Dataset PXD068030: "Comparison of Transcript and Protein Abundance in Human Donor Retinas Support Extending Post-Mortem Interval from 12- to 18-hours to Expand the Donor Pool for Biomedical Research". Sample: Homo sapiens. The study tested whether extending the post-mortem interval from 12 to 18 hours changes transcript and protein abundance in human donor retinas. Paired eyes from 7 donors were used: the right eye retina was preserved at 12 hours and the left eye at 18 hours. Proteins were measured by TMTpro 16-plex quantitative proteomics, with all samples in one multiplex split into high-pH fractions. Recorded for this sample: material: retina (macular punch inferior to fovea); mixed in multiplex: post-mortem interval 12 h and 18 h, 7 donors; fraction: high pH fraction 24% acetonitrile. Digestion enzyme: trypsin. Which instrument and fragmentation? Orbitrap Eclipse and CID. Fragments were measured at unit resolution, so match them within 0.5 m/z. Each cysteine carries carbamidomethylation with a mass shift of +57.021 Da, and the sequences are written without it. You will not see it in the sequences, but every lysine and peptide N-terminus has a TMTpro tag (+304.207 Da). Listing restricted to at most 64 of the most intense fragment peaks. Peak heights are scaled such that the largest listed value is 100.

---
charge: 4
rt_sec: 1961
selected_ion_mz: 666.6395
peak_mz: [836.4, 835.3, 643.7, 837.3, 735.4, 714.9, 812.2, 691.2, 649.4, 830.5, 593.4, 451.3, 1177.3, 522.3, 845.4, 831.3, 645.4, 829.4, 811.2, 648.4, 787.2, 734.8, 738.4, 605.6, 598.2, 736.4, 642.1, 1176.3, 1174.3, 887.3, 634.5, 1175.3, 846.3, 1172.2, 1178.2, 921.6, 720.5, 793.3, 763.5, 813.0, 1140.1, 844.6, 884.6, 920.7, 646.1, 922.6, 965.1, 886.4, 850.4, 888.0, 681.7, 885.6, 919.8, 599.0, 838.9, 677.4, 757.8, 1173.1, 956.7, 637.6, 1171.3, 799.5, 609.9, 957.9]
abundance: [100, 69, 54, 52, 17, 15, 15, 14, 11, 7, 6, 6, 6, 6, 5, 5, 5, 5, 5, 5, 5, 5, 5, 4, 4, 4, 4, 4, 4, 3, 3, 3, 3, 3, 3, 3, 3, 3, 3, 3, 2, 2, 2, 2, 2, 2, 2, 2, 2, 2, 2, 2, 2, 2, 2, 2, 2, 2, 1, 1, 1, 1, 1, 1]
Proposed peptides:
1. AEEKEGEKDAAAAK - confident
Mods: only the fixed ones | Formula: C91[13C]28H199N21[15N]8O37 | Theoretical neutral mass: 2662.5284 Da | Explained intensity: 22% | Bonds covered: 6 of 13 | Stretches of unproven order: A1-E3, K4-E7, K8-D9
Peak labels: y1 at 451.3, y2 at 522.3, y3 at 593.4, b3 at 634.5, y7(2+) at 642.1, b9(3+) at 643.7, b7(2+) or b11(3+) at 691.2, y5 at 735.4, y5+i at 736.4